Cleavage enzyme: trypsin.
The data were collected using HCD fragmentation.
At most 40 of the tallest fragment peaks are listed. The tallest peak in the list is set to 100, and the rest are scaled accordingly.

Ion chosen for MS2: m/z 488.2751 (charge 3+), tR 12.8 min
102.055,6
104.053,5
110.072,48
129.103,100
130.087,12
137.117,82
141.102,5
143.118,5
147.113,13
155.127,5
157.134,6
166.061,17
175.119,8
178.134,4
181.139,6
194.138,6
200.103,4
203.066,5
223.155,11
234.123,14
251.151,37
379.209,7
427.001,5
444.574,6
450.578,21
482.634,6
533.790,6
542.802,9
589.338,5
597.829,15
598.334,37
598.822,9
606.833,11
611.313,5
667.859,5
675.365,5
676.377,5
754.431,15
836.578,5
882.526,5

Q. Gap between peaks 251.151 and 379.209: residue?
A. Here the gap is 128.058, a match for glutamine (Q) with its residue mass of 128.059.

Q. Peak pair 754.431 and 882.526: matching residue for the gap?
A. The gap comes to 128.095. The residue that fits is lysine (K), residue mass 128.095.

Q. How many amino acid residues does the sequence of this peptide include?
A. The peptide has 13 residues.

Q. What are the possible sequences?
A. LHQAMKGVGTRHK - 0.99

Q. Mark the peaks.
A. 147.113 y1, 598.334 y5, 754.431 y7, 882.526 y8, 542.802 y10 2+, 606.833 y11 2+, 675.365 y12 2+, 450.578 y12 3+, 251.151 b2, 379.209 b3, 129.103 y1-H2O, 130.087 y1-NH3, 597.829 y11-H2O 2+, 223.155 a2, 104.053 imm(M), 110.072 imm(H)